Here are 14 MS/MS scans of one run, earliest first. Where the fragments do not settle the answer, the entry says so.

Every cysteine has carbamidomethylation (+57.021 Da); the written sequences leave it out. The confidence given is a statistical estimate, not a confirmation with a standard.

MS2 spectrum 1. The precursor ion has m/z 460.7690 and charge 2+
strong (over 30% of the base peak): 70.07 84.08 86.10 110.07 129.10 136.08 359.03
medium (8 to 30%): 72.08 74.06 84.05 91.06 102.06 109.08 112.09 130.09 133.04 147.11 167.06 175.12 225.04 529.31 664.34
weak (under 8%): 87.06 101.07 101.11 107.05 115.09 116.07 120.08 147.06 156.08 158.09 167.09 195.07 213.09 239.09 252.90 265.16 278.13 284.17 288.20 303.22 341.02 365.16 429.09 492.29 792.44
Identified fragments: 175.12: y1 +R; 492.29: y4 +VAF; 664.34: y6 +GD; 792.44: y7 +K; 158.09: y1-17; 101.11: a1; 72.08: immonium V; 84.08: immonium K-17; 112.09: immonium R-17; 120.08: immonium F
Sequences that fit:
#1 KKGDVAFR, 80%

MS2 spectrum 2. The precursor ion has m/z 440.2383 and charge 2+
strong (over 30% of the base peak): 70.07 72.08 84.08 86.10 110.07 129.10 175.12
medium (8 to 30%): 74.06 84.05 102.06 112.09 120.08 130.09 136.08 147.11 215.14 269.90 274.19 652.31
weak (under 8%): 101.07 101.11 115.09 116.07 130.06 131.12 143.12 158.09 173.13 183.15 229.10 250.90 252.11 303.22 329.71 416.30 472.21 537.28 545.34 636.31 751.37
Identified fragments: 175.12: y1 +R; 537.28: y5; 652.31: y6 +D; 751.37: y7 +V; 158.09: y1-17; 101.11: a1; 72.08: immonium V; 84.08: immonium K-17; 112.09: immonium R-17; 120.08: immonium F
Sequences that fit:
#1 KVDGSFAR, 85%
Theoretical neutral mass: 878.4610 Da
Matched intensity: 33%

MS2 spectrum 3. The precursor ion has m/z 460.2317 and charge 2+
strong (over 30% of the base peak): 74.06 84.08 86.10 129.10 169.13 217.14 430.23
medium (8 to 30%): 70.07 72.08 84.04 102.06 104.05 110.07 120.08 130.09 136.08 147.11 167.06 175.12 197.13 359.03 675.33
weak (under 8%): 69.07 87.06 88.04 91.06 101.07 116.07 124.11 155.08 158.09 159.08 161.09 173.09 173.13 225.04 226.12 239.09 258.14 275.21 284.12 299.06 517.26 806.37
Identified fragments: none
Sequences that fit: no confident match

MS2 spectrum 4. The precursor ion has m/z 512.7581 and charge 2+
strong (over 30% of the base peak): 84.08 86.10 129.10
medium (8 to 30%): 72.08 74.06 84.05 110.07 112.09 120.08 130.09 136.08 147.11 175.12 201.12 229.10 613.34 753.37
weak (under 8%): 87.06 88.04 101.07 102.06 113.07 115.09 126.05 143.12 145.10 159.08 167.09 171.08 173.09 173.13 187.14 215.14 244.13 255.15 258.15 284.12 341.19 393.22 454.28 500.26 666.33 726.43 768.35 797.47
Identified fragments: none
Sequences that fit: unidentified

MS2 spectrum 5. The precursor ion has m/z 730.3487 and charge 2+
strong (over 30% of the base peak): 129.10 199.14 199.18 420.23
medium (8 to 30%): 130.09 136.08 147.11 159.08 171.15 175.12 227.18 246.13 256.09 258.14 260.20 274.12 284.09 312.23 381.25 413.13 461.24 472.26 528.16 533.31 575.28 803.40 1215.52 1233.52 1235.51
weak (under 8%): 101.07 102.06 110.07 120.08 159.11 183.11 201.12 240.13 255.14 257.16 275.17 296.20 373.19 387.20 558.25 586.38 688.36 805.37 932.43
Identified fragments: none
Sequences that fit: no peptide assigned

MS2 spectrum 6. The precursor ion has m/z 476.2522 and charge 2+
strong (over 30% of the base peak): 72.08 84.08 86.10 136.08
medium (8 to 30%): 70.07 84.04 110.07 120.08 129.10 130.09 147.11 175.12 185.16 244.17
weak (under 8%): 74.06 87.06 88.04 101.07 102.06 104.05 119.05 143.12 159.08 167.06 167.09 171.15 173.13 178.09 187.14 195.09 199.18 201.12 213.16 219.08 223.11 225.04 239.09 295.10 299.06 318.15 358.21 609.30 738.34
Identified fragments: none
Sequences that fit: no confident match

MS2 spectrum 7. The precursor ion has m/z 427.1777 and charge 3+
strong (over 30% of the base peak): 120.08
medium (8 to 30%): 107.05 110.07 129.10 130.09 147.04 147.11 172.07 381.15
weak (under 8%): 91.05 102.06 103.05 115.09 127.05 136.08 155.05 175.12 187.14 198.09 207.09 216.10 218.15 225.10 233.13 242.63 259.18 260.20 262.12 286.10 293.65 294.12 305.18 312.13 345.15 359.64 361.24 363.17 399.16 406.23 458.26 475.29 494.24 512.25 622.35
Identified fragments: none
Sequences that fit: unidentified
Several fragments fit a peptide of similar m/z: SSHSIFFNTLK, charge 3, m/z 427.56; its peaks: 147.11: y1; 260.20: y2; 312.13: b3; 361.24: y3; 399.16: b4; 475.29: y4; 622.35: y5

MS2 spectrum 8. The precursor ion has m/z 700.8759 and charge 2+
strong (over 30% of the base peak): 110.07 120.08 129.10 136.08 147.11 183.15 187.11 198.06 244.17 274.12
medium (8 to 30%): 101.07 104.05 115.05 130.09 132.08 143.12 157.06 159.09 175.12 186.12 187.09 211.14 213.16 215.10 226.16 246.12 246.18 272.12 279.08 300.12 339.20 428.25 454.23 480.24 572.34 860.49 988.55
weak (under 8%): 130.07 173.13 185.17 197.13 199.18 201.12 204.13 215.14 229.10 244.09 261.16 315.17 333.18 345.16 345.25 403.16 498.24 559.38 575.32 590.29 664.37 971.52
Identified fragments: 147.11: y1 +K; 246.18: y2 +V; 345.25: y3 +V; 559.38: y5 +TL; 860.49: y7 +DW; 988.55: y8 +Q; 300.12: b3 +SDP; 129.10: y1-18; 130.09: y1-17; 971.52: y8-17; 272.12: a3; 101.07: immonium Q; 159.09: immonium W
Sequences that fit:
#1 SDPIQDWTLVVK, 90%
Theoretical neutral mass: 1399.7347 Da
Matched intensity: 26%

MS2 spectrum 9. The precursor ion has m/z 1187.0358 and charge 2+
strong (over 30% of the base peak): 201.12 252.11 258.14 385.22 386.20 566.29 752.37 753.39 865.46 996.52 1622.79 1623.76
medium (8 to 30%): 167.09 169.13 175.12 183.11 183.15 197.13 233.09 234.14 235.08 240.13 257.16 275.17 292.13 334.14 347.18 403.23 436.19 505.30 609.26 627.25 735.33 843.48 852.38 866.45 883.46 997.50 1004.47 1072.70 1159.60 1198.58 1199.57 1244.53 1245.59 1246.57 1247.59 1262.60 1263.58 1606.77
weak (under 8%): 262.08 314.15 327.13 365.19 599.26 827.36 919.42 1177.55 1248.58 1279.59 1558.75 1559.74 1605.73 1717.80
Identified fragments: none
Sequences that fit: no peptide assigned

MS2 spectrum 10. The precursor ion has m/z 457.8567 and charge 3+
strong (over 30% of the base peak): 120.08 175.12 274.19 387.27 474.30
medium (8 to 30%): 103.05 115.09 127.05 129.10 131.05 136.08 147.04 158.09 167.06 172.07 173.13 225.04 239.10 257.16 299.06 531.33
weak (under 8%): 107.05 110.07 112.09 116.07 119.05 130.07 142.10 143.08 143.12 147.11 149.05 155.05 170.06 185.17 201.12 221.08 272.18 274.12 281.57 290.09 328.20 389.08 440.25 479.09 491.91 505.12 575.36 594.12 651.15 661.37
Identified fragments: none
Sequences that fit: unassigned

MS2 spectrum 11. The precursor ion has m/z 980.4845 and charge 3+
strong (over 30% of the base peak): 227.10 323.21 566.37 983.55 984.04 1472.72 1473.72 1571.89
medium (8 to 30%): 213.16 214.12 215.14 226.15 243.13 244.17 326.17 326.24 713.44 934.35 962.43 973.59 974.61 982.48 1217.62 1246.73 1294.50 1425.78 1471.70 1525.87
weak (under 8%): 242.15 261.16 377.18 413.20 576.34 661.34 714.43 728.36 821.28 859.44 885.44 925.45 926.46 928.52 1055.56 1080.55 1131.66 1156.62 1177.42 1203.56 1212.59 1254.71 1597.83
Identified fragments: none
Sequences that fit: none found

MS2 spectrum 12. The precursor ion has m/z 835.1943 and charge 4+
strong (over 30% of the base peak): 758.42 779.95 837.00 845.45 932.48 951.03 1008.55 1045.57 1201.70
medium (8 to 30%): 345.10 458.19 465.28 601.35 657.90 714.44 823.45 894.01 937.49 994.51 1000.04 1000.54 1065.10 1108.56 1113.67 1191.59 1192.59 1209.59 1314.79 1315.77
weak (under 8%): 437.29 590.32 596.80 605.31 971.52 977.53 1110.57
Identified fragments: none
Sequences that fit: none found

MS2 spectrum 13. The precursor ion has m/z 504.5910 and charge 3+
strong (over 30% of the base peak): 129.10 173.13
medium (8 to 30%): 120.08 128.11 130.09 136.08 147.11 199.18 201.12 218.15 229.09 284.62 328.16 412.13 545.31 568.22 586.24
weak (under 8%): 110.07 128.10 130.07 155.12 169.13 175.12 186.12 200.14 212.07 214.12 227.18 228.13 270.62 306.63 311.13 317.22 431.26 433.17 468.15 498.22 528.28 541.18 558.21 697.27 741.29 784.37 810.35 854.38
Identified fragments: none
Sequences that fit: unassigned

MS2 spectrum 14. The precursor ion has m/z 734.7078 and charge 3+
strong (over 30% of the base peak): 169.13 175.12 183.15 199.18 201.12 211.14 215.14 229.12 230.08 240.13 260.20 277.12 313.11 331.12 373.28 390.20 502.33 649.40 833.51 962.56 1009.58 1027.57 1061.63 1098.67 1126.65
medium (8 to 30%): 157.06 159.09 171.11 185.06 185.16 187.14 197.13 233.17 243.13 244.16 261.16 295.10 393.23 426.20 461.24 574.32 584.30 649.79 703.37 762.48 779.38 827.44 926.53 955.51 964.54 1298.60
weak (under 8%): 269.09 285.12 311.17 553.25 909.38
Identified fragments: none
Sequences that fit: no reliable match

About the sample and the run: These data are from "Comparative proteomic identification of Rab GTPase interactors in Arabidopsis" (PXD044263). Origin (species): Arabidopsis thaliana. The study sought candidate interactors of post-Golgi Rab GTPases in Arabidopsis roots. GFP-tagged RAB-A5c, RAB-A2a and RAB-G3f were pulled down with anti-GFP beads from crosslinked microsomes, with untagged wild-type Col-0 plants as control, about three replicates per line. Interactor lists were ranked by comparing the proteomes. The sample: strain: Col-0; material: roots; treatment: naphthyl acetic acid; dose: 5 µM; time: 3 days after treatment (17 days growth); medium: 0.3x Murashige and Skoog, 1% sucrose, liquid; extract: anti-GFP co-immunoprecipitation of crosslinked microsomes. Digestion of the proteins employed trypsin. The mass spectrometer was Q Exactive.